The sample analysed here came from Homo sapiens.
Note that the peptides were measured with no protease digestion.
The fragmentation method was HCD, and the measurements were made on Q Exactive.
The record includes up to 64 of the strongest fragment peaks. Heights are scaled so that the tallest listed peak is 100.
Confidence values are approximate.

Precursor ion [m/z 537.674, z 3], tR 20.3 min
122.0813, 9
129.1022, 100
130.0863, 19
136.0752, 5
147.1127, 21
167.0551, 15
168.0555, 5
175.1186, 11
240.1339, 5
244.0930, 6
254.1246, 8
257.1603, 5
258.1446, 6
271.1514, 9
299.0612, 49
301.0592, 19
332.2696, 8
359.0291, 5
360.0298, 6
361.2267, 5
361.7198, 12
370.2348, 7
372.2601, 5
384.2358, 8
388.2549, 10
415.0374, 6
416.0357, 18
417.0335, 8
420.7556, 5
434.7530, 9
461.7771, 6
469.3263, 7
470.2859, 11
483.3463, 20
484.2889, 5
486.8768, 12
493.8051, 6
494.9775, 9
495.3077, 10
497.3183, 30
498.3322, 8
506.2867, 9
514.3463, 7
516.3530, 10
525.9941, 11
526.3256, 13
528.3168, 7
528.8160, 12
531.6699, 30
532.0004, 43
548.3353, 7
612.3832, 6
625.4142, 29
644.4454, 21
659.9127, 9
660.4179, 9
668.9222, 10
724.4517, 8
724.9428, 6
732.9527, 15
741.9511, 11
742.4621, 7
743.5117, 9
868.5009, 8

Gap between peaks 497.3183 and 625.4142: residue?
Peak-to-peak difference 128.0959; matches lysine (K), residue mass 128.0950.

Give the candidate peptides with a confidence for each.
{"NRIIKNEVKKLQK": "very high"}

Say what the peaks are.
y1-H2O = 129.1022; y1-NH3 = 130.0863; y1 = 147.1127; NE internal = 244.0930; b2-NH3 = 254.1246; y2-H2O = 257.1603; y2-NH3 = 258.1446; b2 = 271.1514; b6-H2O 2+ = 361.2267; b6-NH3 2+ = 361.7198; b6 2+ = 370.2348; y6 2+ = 372.2601; b3 = 384.2358; y3 = 388.2549; b7 2+ = 434.7530; a4 = 469.3263; b8 2+ = 484.2889; y8 2+ = 493.8051; b4 = 497.3183; y4 = 516.3530; precursor-H2O 3+ = 531.6699; precursor-NH3 3+ = 532.0004; b9 2+ = 548.3353; b10 2+ = 612.3832; b5 = 625.4142; y5 = 644.4454; b11-H2O 2+ = 659.9127; b11-NH3 2+ = 660.4179; b11 2+ = 668.9222; b12 2+ = 732.9527; y6 = 743.5117; b7 = 868.5009

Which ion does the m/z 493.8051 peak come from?
The peak at m/z 493.8051 is assigned to y8 2+, which represents the last 8 residues (NEVKKLQK), charge 2+.

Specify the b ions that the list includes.
b2, b3, b4, b5, b6, b7, b8, b9, b10, b11 and b12.

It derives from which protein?
Large ribosomal subunit protein eL14 (RPL14, P50914), residues 120 to 132.